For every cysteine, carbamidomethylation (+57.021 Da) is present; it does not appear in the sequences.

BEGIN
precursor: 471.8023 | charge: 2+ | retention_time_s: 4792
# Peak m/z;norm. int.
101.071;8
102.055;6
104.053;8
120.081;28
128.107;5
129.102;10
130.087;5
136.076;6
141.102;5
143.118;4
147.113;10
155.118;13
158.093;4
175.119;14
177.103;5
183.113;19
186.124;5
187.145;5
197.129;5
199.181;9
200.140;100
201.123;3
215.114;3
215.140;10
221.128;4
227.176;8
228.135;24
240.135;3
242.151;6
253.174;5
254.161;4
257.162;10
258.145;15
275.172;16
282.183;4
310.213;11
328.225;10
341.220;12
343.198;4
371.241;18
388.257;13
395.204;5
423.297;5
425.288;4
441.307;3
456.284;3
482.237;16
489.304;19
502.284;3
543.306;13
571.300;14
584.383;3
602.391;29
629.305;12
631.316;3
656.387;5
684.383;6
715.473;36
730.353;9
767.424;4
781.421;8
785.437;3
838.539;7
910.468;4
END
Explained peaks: 147.11 -> y(1) +K, 275.17 -> y(2) +Q, 388.26 -> y(3) +L, 489.30 -> y(4) +T, 602.39 -> y(5) +L, 715.47 -> y(6) +L, 228.14 -> b(2) +NL, 341.22 -> b(3) +L, 129.10 -> y(1)-H2O, 130.09 -> y(1)-NH3, 257.16 -> y(2)-H2O, 258.15 -> y(2)-NH3, 584.38 -> y(5)-H2O, 200.14 -> a(2), 187.15 -> internal-LT-CO, 197.13 -> internal-LT-H2O, 199.18 -> internal-LL-CO, 215.14 -> internal-LT, 227.18 -> internal-LL, 242.15 -> internal-LQ, 310.21 -> internal-LLT-H2O, 328.23 -> internal-LLT, 343.20 -> internal-TLQ, 441.31 -> internal-LLLT, 456.28 -> internal-LTLQ, 101.07 -> imm. Q
Rank 1: NLLLTLQK (prob. 0.99)
Chemical formula: C43H79N11O12
Calculated monoisotopic mass: 941.5910 Da
Share of listed intensity explained: 57%
Bond coverage: 6 of 7
Precursor neutral mass: 941.590 Da
Order not shown by the fragments: N1-L2

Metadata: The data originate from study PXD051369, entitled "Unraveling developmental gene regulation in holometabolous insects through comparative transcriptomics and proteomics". Sample origin: Bombyx mori. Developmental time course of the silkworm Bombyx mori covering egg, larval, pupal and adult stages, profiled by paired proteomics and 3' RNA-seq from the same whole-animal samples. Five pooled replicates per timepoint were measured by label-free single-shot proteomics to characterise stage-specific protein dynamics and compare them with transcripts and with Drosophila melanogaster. Conditions of this sample: material: whole animal; time: pupa, day 3 post-pupation; stage: pupa. Peptides were generated by digestion with trypsin. Instrument: Orbitrap Exploris 480 (fragmentation by HCD).